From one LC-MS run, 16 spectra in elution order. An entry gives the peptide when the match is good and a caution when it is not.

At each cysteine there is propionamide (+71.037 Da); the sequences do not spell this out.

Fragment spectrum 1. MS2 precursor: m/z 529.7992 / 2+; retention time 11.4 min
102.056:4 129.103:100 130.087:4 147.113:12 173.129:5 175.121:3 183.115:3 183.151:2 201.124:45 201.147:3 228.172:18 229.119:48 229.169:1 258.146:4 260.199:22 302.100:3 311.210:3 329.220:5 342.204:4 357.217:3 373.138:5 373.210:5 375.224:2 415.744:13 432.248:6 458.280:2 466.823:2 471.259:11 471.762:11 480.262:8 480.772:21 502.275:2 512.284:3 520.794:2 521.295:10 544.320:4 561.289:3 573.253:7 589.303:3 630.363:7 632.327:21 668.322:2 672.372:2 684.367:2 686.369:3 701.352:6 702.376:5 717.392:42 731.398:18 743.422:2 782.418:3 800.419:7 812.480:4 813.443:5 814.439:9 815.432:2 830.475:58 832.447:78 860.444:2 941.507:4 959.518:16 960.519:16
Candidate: VELSTRPEK
Match probability: 99%
Mods: none
Monoisotopic mass: 1057.5768 Da
Intensity explained: 58%
Observed mass: 1057.584 Da
Fragment ions: 102.056 -> Imm-E | 129.103 -> y1-H2O | 130.087 -> y1-NH3 | 147.113 -> y1 | 201.124 -> a2 | 229.119 -> b2 | 258.146 -> y2-H2O | 342.204 -> b3 | 373.210 -> y3 | 415.744 -> y7^2 | 471.259 -> y8-H2O^2 | 471.762 -> y8-H2O^2 isotope | 480.262 -> y8^2 | 512.284 -> y4-NH3 | 520.794 -> prec-H2O^2 | 630.363 -> y5 | 717.392 -> y6 | 813.443 -> y7-NH3 | 830.475 -> y7 | 941.507 -> y8-H2O | 959.518 -> y8 | 960.519 -> y8 isotope

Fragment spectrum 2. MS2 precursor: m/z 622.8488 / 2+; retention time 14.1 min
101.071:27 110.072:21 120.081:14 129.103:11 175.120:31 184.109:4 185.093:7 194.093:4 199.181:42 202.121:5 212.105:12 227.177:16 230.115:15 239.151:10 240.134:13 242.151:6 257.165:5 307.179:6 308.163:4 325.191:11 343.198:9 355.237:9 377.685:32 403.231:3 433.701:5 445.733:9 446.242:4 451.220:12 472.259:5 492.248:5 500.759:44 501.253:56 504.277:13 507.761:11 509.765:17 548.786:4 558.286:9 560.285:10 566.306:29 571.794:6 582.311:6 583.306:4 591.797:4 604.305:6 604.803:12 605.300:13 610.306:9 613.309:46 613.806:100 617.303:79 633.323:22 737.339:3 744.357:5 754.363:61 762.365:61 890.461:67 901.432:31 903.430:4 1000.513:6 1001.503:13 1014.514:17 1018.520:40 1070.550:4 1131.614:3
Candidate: LLQKEETLDR
Match probability: 99%
Mods: none
Monoisotopic mass: 1243.6772 Da
Intensity explained: 45%
Protein: Ribonuclease Y (rny, A0A1M6B8V6)
Observed mass: 1243.683 Da
Fragment ions: 101.071 -> Imm-Q | 175.120 -> y1 | 199.181 -> a2 | 227.177 -> b2 | 242.151 -> int. LQ | 308.163 -> y5-H2O^2 | 355.237 -> b3 | 403.231 -> y3 | 445.733 -> y7^2 | 500.759 -> y8-H2O^2 | 501.253 -> y8-NH3^2 | 504.277 -> y4 | 509.765 -> y8^2 | 566.306 -> y9^2 | 633.323 -> y5 | 744.357 -> y6-H2O | 762.365 -> y6 | 890.461 -> y7 | 1000.513 -> y8-H2O | 1001.503 -> y8-NH3 | 1018.520 -> y8 | 1131.614 -> y9
Likely interfering peptide: QTLFHGGAQER, 2+, precursor 622.32. Ions: 230.115 -> b2 | 343.198 -> b3 | 560.285 -> y5 | 617.303 -> y6 | 754.363 -> y7 | 901.432 -> y8 | 1014.514 -> y9

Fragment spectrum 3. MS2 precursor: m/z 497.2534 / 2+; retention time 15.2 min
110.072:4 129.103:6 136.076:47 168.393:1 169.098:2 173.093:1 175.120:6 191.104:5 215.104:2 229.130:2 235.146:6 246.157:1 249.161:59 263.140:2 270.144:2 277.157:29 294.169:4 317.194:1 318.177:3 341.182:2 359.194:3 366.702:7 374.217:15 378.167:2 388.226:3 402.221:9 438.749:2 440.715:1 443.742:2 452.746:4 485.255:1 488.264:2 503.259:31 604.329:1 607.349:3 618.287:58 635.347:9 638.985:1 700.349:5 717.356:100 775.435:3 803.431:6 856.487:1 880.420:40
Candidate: IYVDEGAAR
Match probability: 75%
Not ruled out: LYVDEGAAR (confidence 15%)
The I/L forms fit the peaks equally well.
Observed mass: 992.492 Da
Fragment ions for the leading candidate: 136.076 -> Imm-Y | 175.120 -> y1 | 215.104 -> int. VD | 229.130 -> y2-NH3 | 235.146 -> int. YV-CO | 246.157 -> y2 | 249.161 -> a2 | 263.140 -> int. YV | 277.157 -> b2 | 317.194 -> y3 | 374.217 -> y4 | 378.167 -> int. YVD | 440.715 -> y8^2 | 485.255 -> y5-H2O | 503.259 -> y5 | 618.287 -> y6 | 717.356 -> y7 | 880.420 -> y8

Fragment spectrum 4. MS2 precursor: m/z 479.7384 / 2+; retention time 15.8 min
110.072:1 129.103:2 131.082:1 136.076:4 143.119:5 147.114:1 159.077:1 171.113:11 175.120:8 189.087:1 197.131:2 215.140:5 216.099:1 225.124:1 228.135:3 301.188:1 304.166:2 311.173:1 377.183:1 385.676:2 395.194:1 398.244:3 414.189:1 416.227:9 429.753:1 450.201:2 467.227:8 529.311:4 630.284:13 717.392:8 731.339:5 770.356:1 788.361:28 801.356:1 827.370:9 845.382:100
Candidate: IGGTYYER
Match probability: 99%
Mods: none
Monoisotopic mass: 957.4556 Da
Intensity explained: 77%
Protein: Probable membrane transporter protein (SAMN02745219_00280, A0A1M6B285)
Observed mass: 957.462 Da
Fragment ions: 131.082 -> int. GT-CO | 136.076 -> Imm-Y | 143.119 -> a2 | 159.077 -> int. GT | 171.113 -> b2 | 175.120 -> y1 | 216.099 -> int. GGT | 228.135 -> b3 | 304.166 -> y2 | 311.173 -> b4-H2O | 385.676 -> y6-H2O^2 | 414.189 -> y7-H2O^2 | 450.201 -> y3-NH3 | 467.227 -> y3 | 731.339 -> y5 | 770.356 -> y6-H2O | 788.361 -> y6 | 827.370 -> y7-H2O | 845.382 -> y7

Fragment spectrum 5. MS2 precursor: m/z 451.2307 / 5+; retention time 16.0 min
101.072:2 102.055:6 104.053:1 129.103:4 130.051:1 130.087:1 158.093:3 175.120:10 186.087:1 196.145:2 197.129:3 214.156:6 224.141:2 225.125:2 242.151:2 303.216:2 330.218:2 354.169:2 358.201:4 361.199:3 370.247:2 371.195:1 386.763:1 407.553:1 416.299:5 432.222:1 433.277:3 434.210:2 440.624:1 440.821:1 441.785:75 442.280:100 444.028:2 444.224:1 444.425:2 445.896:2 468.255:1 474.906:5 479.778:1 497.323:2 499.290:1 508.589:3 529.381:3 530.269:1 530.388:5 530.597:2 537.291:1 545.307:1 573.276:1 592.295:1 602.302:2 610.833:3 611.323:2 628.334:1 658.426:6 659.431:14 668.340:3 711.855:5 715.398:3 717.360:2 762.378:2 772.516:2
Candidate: KQIEETTSDFDREKLQER
Match probability: 90%
Mods: none
Monoisotopic mass: 2251.1081 Da
Intensity explained: 16%
Observed mass: 2251.117 Da
Fragment ions: 101.072 -> Imm-Q | 102.055 -> Imm-E | 158.093 -> y1-NH3 | 175.120 -> y1 | 370.247 -> b3 | 407.553 -> y9^3 | 432.222 -> y3 | 445.896 -> y10^3 | 474.906 -> y11^3 | 479.778 -> y7^2 | 499.290 -> b4 | 508.589 -> y12^3 | 537.291 -> y8^2 | 545.307 -> y4 | 628.334 -> b5 | 668.340 -> y10^2 | 711.855 -> y11^2 | 762.378 -> y12^2

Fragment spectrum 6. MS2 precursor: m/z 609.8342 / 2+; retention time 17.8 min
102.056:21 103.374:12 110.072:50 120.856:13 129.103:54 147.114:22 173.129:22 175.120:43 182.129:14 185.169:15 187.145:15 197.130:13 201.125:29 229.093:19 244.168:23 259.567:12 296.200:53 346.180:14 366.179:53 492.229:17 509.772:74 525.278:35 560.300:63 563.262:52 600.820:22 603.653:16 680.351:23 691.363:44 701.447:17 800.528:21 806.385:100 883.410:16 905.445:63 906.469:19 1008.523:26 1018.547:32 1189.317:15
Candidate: VTLVDKAAMDR
Match probability: 99%
Mods: none
Monoisotopic mass: 1217.6438 Da
Intensity explained: 55%
Observed mass: 1217.654 Da
Fragment ions: 173.129 -> a2 | 175.120 -> y1 | 201.125 -> b2 | 296.200 -> b3-H2O | 346.180 -> y6^2 | 492.229 -> y4 | 509.772 -> y9^2 | 560.300 -> y10^2 | 563.262 -> y5 | 600.820 -> prec-H2O^2 | 691.363 -> y6 | 806.385 -> y7 | 905.445 -> y8 | 1018.547 -> y9

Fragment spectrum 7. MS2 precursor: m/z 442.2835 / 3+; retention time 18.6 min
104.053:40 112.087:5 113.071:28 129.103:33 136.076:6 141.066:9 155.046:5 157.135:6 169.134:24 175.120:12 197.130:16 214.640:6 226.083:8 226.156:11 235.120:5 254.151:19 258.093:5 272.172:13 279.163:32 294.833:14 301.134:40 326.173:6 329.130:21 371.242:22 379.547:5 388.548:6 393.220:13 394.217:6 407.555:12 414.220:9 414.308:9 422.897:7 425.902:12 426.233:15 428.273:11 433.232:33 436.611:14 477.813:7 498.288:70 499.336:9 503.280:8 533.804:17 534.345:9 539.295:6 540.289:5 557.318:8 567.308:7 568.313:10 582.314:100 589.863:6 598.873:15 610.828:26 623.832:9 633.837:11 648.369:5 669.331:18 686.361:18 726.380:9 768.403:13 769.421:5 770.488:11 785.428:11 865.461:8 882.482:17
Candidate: KELALGTIKPVR
Match probability: 90%
Mods: none
Monoisotopic mass: 1323.8238 Da
Intensity explained: 11%
Protein: DNA-binding transcriptional regulator, LysR family (SAMN02745219_01473, A0A1M6FHP0)
Observed mass: 1323.829 Da
Fragment ions: 112.087 -> Imm-R-NH3 | 175.120 -> y1 | 371.242 -> y3 | 436.611 -> prec-NH3^3 | 477.813 -> y9^2 | 499.336 -> y4 | 534.345 -> y10^2 | 589.863 -> y11-H2O^2 | 598.873 -> y11^2 | 770.488 -> y7

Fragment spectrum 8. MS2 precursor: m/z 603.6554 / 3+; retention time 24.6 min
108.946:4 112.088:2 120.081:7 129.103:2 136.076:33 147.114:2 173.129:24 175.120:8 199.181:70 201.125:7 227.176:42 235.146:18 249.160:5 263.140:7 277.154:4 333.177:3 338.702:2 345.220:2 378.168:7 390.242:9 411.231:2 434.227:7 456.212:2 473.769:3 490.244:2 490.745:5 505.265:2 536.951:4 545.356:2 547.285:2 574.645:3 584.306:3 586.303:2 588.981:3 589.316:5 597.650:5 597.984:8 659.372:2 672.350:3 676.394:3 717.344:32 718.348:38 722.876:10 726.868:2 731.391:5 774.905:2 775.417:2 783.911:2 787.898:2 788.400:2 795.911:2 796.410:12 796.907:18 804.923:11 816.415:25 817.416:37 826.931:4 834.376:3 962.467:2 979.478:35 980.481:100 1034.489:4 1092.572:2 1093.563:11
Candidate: SLFTERENGVMTLRR
Match probability: 99%
Mods: none
Monoisotopic mass: 1807.9363 Da
Intensity explained: 22%
Protein: Orotate phosphoribosyltransferase (pyrE, A0A1M6BSU9)
Observed mass: 1807.944 Da
Fragment ions: 112.088 -> Imm-R-NH3 | 120.081 -> Imm-F | 173.129 -> a2 | 175.120 -> y1 | 201.125 -> b2 | 338.702 -> y5^2 | 378.168 -> int. FTE | 473.769 -> y8^2 | 536.951 -> y13^3 | 545.356 -> y4 | 574.645 -> y14^3 | 597.650 -> prec-H2O^3 | 597.984 -> prec-NH3^3 | 659.372 -> y5-NH3 | 672.350 -> y11-NH3^2 | 676.394 -> y5 | 722.876 -> y12-NH3^2 | 731.391 -> y12^2 | 795.911 -> y13-H2O^2 | 796.410 -> y13-NH3^2 | 796.907 -> y13-NH3^2 isotope | 804.923 -> y13^2 | 1034.489 -> b9
Likely interfering peptide: LLYVDPATGEK, 2+, precursor 603.33. Ions: 147.114 -> y1 | 227.176 -> b2 | 333.177 -> y3 | 390.242 -> b3 | 434.227 -> y4 | 505.265 -> y5 | 717.344 -> y7 | 816.415 -> y8 | 979.478 -> y9 | 1092.572 -> y10

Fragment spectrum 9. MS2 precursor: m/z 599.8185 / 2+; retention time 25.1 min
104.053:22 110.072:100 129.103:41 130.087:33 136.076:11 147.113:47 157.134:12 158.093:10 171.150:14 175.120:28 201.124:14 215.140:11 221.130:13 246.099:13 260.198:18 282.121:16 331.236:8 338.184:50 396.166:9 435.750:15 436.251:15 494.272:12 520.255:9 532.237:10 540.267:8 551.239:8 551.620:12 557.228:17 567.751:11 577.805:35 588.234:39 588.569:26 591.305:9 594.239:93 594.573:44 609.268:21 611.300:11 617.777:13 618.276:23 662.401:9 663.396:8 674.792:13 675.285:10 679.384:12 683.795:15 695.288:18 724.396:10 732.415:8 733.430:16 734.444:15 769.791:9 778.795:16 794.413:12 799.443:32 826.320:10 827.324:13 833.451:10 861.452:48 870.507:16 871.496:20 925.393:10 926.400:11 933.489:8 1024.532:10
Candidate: TFRDLVEYR
Match probability: 99%
Mods: none
Monoisotopic mass: 1197.6142 Da
Intensity explained: 18%
Protein: DEAD/DEAH box helicase (GFC01_00860, A0A6N7INE7)
Observed mass: 1197.622 Da
Fragment ions: 136.076 -> Imm-Y | 158.093 -> y1-NH3 | 175.120 -> y1 | 221.130 -> a2 | 338.184 -> y2 | 520.255 -> b4 | 591.305 -> prec-NH3^2 | 679.384 -> y5 | 732.415 -> b6 | 794.413 -> y6 | 861.452 -> b7 | 933.489 -> y7-NH3 | 1024.532 -> b8

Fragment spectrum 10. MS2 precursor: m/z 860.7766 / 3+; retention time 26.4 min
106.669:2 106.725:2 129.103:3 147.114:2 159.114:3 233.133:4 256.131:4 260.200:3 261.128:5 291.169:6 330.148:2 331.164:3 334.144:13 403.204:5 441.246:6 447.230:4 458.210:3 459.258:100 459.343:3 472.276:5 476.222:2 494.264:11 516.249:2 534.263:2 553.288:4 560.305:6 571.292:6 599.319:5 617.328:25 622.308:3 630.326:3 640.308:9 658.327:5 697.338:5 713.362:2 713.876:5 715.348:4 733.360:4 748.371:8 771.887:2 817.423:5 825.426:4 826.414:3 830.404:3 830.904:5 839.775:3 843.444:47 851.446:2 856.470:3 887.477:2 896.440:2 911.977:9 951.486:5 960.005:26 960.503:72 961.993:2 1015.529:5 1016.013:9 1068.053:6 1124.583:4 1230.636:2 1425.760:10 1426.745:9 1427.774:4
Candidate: SVM[+15.9949]LSQPPLADPVSQERQEPDLK
Match probability: 90%
Mods: oxidation on M3
Monoisotopic mass: 2579.2901 Da
Intensity explained: 17%
Protein: Methyl-viologen-reducing hydrogenase, delta subunit (SAMN02745219_00995, A0A1M6DTN6)
Observed mass: 2579.308 Da
Fragment ions: 129.103 -> y1-H2O | 147.114 -> y1 | 159.114 -> a2 | 260.200 -> y2 | 334.144 -> b3 | 447.230 -> b4 | 472.276 -> y4 | 516.249 -> b5-H2O | 534.263 -> b5 | 713.362 -> y12^2 | 951.486 -> b9-H2O | 960.005 -> y17^2 | 1015.529 -> y18-NH3^2 | 1124.583 -> y9-H2O | 1425.760 -> y12

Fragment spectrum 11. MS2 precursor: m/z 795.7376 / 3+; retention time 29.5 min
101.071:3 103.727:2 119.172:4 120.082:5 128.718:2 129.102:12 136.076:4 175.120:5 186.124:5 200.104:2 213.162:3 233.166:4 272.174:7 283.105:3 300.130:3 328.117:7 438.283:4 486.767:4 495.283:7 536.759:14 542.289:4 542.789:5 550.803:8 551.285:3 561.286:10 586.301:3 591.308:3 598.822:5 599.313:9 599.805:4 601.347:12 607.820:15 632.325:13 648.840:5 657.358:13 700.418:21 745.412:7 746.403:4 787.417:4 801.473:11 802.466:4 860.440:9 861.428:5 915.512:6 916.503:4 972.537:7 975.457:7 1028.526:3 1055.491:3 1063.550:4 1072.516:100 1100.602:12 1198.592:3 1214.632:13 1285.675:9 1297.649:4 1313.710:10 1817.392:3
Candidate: RPLAYVTNGQNVPDDIAGMTPR
Match probability: 90%
Mods: none
Monoisotopic mass: 2384.1907 Da
Intensity explained: 77%
Protein: Flagellar biosynthesis protein FlhF (SAMN02745219_01568, A0A1M6FVQ5)
Observed mass: 2384.191 Da
Fragment ions: 101.071 -> Imm-Q | 136.076 -> Imm-Y | 175.120 -> y1 | 272.174 -> y2 | 300.130 -> int. NGQ | 328.117 -> int. PDD | 438.283 -> b4 | 486.767 -> b9^2 | 536.759 -> y10^2 | 542.289 -> b10-NH3^2 | 542.789 -> b10-NH3^2 isotope | 550.803 -> b10^2 | 561.286 -> y5 | 586.301 -> y11^2 | 598.822 -> b11-H2O^2 | 599.313 -> b11-NH3^2 | 601.347 -> b5 | 607.820 -> b11^2 | 632.325 -> y6 | 648.840 -> b12-NH3^2 | 657.358 -> b12^2 | 700.418 -> b6 | 745.412 -> y7 | 801.473 -> b7 | 860.440 -> y8 | 915.512 -> b8 | 972.537 -> b9 | 975.457 -> y9 | 1055.491 -> y10-NH3 | 1072.516 -> y10 | 1100.602 -> b10 | 1214.632 -> b11 | 1313.710 -> b12

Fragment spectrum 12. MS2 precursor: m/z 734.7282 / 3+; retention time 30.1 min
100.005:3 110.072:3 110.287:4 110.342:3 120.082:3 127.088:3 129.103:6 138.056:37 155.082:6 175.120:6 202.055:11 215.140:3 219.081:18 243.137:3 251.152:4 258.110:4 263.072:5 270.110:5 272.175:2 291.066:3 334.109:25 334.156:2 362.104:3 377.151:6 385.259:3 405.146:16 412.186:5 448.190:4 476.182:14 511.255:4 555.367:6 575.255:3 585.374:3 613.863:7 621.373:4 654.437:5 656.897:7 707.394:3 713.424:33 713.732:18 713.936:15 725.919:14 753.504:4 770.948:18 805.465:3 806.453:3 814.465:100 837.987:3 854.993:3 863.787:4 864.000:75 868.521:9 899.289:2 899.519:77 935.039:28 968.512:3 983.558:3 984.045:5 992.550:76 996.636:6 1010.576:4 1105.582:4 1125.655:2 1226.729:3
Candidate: AM[+15.9949]DAAVSDLATITGQRPVITR
Match probability: 99%
Mods: oxidation on M2
Monoisotopic mass: 2201.1474 Da
Intensity explained: 69%
Protein: Large ribosomal subunit protein uL5 (rplE, A0A1M6G908)
Observed mass: 2201.163 Da
Fragment ions: 155.082 -> b2-CH4SO | 175.120 -> y1 | 215.140 -> int. TI | 219.081 -> b2 | 258.110 -> int. DAA | 263.072 -> int. M[+15.9949]D | 270.110 -> b3-CH4SO | 334.109 -> b3 | 377.151 -> a4 | 405.146 -> b4 | 412.186 -> b5-CH4SO | 448.190 -> a5 | 476.182 -> b5 | 511.255 -> b6-CH4SO | 575.255 -> b6 | 585.374 -> y5 | 621.373 -> y11^2 | 656.897 -> y12^2 | 770.948 -> y14^2 | 805.465 -> y15-H2O^2 | 814.465 -> y15^2 | 854.993 -> y16-H2O^2 | 864.000 -> y16^2 | 899.519 -> y17^2 | 935.039 -> y18^2 | 984.045 -> y19-NH3^2 | 992.550 -> y19^2 | 1010.576 -> y9-NH3
Likely interfering peptide: ELTEKDVVGILPR, 2+, precursor 734.92. Ions: 243.137 -> b2 | 272.175 -> y2 | 385.259 -> y3 | 555.367 -> y5 | 654.437 -> y6 | 753.504 -> y7

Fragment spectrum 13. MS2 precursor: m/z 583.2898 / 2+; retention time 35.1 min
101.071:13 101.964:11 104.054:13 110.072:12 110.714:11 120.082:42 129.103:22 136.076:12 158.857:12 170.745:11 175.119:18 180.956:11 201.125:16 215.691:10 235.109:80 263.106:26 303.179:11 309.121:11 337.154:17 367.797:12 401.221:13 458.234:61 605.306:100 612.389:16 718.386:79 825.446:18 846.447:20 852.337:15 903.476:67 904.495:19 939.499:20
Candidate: DFGQLFGPER
Match probability: 99%
Mods: none
Monoisotopic mass: 1164.5564 Da
Intensity explained: 65%
Protein: DEAD/DEAH box helicase (SAMN02745219_00269, A0A1M6B103)
Observed mass: 1164.565 Da
Fragment ions: 101.071 -> Imm-Q | 120.082 -> Imm-F | 175.119 -> y1 | 235.109 -> a2 | 263.106 -> b2 | 401.221 -> y3 | 458.234 -> y4 | 605.306 -> y5 | 718.386 -> y6 | 846.447 -> y7 | 903.476 -> y8

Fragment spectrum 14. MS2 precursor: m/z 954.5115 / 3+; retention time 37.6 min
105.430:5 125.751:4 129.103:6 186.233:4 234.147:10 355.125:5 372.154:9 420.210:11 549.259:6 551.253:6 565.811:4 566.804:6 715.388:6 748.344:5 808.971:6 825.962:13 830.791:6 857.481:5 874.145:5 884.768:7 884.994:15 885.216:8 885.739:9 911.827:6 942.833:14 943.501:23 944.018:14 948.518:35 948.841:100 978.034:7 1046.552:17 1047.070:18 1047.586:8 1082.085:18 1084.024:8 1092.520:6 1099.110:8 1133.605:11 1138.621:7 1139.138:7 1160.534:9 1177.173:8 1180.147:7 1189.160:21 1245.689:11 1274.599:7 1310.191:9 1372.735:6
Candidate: QNEITLAHNQALVGRVEQVLVEGESK
Match probability: 90%
Mods: none
Monoisotopic mass: 2860.5043 Da
Intensity explained: 57%
Protein: tRNA-2-methylthio-N(6)-dimethylallyladenosine synthase (miaB, A0A1M6BN26)
Observed mass: 2860.513 Da
Fragment ions: 129.103 -> y1-H2O | 234.147 -> y2 | 355.125 -> b3-NH3 | 372.154 -> b3 | 420.210 -> y4 | 549.259 -> y5 | 715.388 -> y13^2 | 830.791 -> y23^3 | 911.827 -> y25^3 | 948.518 -> prec-H2O^3 | 948.841 -> prec-NH3^3 | 978.034 -> y18^2 | 1046.552 -> y19^2 | 1082.085 -> y20^2 | 1099.110 -> b20-NH3^2 | 1138.621 -> y21^2 | 1180.147 -> y22-H2O^2 | 1189.160 -> y22^2 | 1245.689 -> y23^2 | 1310.191 -> y24^2 | 1372.735 -> y12

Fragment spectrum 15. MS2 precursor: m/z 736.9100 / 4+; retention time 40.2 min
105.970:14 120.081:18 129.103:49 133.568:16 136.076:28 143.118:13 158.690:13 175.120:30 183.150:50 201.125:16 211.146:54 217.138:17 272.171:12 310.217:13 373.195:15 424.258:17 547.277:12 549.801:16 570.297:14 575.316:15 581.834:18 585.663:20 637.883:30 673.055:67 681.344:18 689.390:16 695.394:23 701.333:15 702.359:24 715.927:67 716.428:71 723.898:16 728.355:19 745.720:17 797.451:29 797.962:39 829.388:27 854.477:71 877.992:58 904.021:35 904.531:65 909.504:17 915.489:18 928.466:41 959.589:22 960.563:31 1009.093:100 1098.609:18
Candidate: IMQAQEAGVPIVNYGVLMAHIHGVLKR
Match probability: 90%
Mods: none
Monoisotopic mass: 2943.5939 Da
Intensity explained: 63%
Protein: Iron-only hydrogenase maturation protein HydF (SAMN02745219_01261, A0A1M6ENH9)
Observed mass: 2943.611 Da
Fragment ions: 136.076 -> Imm-Y | 175.120 -> y1 | 183.150 -> int. PI-CO | 211.146 -> int. PI | 217.138 -> a2 | 310.217 -> int. VPI | 373.195 -> b3 | 424.258 -> int. PIVN | 637.883 -> y11^2 | 673.055 -> y18^3 | 701.333 -> b6 | 715.927 -> y13^2 | 716.428 -> y13^2 isotope | 797.451 -> y14^2 | 829.388 -> b8 | 854.477 -> y15^2 | 904.021 -> y16^2 | 904.531 -> y16^2 isotope | 928.466 -> b9 | 959.589 -> y8 | 960.563 -> y17^2 | 1009.093 -> y18^2

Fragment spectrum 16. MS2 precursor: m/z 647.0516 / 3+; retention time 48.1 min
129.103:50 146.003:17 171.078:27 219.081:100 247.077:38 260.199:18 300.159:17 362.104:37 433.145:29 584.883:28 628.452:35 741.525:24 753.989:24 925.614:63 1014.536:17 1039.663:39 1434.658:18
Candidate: DMDALILKNPSIALALLK
Match probability: 90%
Mods: none
Monoisotopic mass: 1938.1224 Da
Intensity explained: 84%
Protein: CRP/FNR family transcriptional regulator, anaerobic regulatory protein (SAMN02745219_01328, A0A1M6EYD7)
Observed mass: 1938.133 Da
Fragment ions: 129.103 -> y1-H2O | 219.081 -> a2 | 247.077 -> b2 | 260.199 -> y2 | 300.159 -> int. DAL | 362.104 -> b3 | 433.145 -> b4 | 628.452 -> y6 | 741.525 -> y7 | 753.989 -> y14^2 | 925.614 -> y9 | 1014.536 -> b9 | 1039.663 -> y10

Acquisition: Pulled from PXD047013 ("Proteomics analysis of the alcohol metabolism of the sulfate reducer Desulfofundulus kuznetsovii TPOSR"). Sample source (organism): Desulfofundulus sp. TPOSR. Experimental condition: strain: TPOSR (DSM 110707); genome: GCF_011393055.1; material: cells; treatment: lactate (20 mM) as electron donor; time: mid-exponential phase. Proteins were cut into peptides with trypsin. The mass spectrometer used was Orbitrap Exploris 480, with HCD as the fragmentation method.